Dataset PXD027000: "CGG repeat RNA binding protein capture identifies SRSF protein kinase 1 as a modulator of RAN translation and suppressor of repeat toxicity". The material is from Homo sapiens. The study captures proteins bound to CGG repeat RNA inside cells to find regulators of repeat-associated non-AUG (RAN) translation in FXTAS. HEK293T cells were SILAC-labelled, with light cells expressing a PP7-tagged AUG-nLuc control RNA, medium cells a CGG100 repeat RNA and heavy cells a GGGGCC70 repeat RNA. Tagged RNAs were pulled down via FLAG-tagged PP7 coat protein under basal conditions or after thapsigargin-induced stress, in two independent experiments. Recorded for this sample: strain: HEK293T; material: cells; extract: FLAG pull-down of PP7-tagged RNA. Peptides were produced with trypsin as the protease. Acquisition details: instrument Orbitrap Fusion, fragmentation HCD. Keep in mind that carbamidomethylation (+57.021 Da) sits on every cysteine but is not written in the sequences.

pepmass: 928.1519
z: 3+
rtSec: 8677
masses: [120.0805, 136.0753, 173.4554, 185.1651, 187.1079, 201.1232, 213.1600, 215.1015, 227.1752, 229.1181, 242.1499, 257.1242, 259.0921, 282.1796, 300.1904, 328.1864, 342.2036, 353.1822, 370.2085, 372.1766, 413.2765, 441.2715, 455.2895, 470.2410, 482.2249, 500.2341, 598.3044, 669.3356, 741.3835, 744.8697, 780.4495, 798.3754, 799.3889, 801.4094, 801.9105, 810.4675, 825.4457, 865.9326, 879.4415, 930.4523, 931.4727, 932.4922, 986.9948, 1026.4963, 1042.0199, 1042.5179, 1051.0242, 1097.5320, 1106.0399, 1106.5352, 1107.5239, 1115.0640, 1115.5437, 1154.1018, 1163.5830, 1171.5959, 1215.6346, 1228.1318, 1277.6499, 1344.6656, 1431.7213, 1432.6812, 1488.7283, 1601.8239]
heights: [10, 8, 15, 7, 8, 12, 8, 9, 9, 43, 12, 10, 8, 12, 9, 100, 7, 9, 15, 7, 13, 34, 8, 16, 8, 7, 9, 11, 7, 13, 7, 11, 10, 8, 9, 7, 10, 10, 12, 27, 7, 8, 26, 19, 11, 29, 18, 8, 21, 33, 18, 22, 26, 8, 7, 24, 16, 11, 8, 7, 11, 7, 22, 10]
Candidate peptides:
- IDVLLQQIEELGSEGK(+4)VEEAQGMMK(+4) (99%)
Modifications: a SILAC label on K16 and a SILAC label on K25 | Chemical formula: C118H192[2H]8N30O42S2 | Precursor error: -1.5 ppm | Explained intensity: 78% | Cleavages seen: 19 of 24 | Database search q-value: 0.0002 | Protein's organism: Homo sapiens
Labelled peaks: 282.1796 is y2; 470.2410 is y4; 598.3044 is y5; 669.3356 is y6; 798.3754 is y7; 1026.4963 is y9; 1215.6346 is y11; 1344.6656 is y12; 1431.7213 is y13; 1488.7283 is y14; 744.8697 is y14 2+; 1601.8239 is y15; 801.4094 is y15 2+; 865.9326 is y16 2+; 930.4523 is y17 2+; 986.9948 is y18 2+; 1051.0242 is y19 2+; 1115.0640 is y20 2+; 1171.5959 is y21 2+; 1228.1318 is y22 2+; 229.1181 is b2; 328.1864 is b3; 441.2715 is b4; 810.4675 is b7; 1042.0199 is y19-H2O 2+; 1042.5179 is y19-NH3 2+; 1106.0399 is y20-H2O 2+; 1106.5352 is y20-NH3 2+; 201.1232 is a2; 300.1904 is a3; 413.2765 is a4; 185.1651 is internal VL-CO; 187.1079 is internal DV-CO; 213.1600 is internal VL; 215.1015 is internal DV; 227.1752 is internal LL; 242.1499 is internal LQ; 257.1242 is internal QQ; 259.0921 is internal EE; 370.2085 is internal LQQ; 372.1766 is internal IEE; 500.2341 is internal QIEE; 801.9105 is y15 2+ isotope